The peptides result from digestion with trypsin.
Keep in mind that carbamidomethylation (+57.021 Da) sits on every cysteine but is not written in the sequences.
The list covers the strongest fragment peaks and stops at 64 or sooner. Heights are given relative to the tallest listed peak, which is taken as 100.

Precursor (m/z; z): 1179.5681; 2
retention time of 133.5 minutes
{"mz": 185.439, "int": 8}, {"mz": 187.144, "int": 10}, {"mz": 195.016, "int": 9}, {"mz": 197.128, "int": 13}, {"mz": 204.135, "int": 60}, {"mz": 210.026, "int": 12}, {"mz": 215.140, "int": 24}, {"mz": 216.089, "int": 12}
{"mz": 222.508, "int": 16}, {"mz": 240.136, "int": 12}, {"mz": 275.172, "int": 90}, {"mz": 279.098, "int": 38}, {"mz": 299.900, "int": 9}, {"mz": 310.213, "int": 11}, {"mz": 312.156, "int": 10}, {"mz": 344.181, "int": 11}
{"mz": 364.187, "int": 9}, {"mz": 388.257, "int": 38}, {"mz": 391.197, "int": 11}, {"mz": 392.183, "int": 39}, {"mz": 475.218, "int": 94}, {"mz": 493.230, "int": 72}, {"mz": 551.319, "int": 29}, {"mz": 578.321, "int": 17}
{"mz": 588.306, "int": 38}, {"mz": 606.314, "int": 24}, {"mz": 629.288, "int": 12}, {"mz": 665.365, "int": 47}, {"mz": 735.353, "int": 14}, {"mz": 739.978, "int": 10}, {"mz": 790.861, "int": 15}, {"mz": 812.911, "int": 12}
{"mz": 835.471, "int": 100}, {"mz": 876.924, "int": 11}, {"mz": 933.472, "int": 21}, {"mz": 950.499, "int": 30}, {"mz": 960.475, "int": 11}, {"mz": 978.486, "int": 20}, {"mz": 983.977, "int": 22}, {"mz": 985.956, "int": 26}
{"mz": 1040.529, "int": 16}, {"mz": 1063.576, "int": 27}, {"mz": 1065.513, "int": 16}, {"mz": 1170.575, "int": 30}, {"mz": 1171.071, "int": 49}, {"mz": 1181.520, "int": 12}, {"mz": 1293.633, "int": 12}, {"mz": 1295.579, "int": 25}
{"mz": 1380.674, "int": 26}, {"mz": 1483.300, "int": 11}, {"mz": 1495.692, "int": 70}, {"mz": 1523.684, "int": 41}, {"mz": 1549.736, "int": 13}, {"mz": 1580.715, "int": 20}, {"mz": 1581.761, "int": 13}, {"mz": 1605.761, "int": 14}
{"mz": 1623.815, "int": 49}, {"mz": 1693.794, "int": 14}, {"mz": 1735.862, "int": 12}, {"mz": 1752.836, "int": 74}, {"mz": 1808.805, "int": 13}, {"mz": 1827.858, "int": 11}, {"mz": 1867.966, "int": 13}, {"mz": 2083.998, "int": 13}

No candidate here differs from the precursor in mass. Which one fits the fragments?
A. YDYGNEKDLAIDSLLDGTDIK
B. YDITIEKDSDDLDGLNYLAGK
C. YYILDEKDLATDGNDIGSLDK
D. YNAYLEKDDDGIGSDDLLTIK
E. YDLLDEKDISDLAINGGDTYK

It's B: YDITIEKDSDDLDGLNYLAGK.

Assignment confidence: 0.99
Matched peaks:
- internal IT-CO, 187.14
- internal IT-H2O, 197.13
- y2, 204.14
- internal IT, 215.14
- y3, 275.17
- b2, 279.10
- internal TIE, 344.18
- a3, 364.19
- y4, 388.26
- internal LNY, 391.20
- b3, 392.18
- b4-H2O, 475.22
- b4, 493.23
- y5, 551.32
- a5, 578.32
- b5-H2O, 588.31
- b5, 606.31
- y6, 665.37
- b6, 735.35
- b14 2+, 790.86
- y8, 835.47
- y16 2+, 876.92
- y17 2+, 933.47
- y9, 950.50
- b8-H2O, 960.48
- b8, 978.49
- y18 2+, 983.98
- b17 2+, 985.96
- y19 2+, 1040.53
- y10, 1063.58
- b9, 1065.51
- prec-H2O 2+, 1170.58
- prec-NH3 2+, 1171.07
- y12, 1293.63
- b11, 1295.58
- y13, 1380.67
- y14, 1495.69
- b13, 1523.68
- b14, 1580.72
- y15-H2O, 1605.76
- y15, 1623.82
- b15, 1693.79
- y16, 1752.84
- b18, 2084.00